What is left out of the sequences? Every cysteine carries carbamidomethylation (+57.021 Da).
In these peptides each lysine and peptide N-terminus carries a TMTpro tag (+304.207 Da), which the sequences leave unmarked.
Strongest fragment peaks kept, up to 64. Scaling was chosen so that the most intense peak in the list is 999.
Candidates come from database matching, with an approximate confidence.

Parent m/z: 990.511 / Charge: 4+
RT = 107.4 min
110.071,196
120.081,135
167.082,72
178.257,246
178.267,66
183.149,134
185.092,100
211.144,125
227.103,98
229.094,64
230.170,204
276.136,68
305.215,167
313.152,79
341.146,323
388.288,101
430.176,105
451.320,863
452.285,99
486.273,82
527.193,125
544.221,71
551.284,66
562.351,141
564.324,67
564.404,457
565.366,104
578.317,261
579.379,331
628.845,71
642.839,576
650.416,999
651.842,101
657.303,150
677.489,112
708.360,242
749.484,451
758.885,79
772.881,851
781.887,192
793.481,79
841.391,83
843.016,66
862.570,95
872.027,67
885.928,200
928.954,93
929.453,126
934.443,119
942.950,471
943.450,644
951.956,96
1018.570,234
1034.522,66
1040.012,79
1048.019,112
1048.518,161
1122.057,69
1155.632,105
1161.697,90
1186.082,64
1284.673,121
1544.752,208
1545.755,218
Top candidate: no confident match
Observed mass: 3958.015 Da

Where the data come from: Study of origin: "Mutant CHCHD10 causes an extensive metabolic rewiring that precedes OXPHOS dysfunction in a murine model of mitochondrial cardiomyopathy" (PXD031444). Source species: Mus musculus. Conditions of this sample: material: heart. Protease used: trypsin. Run on Orbitrap Fusion Lumos, fragmented with HCD.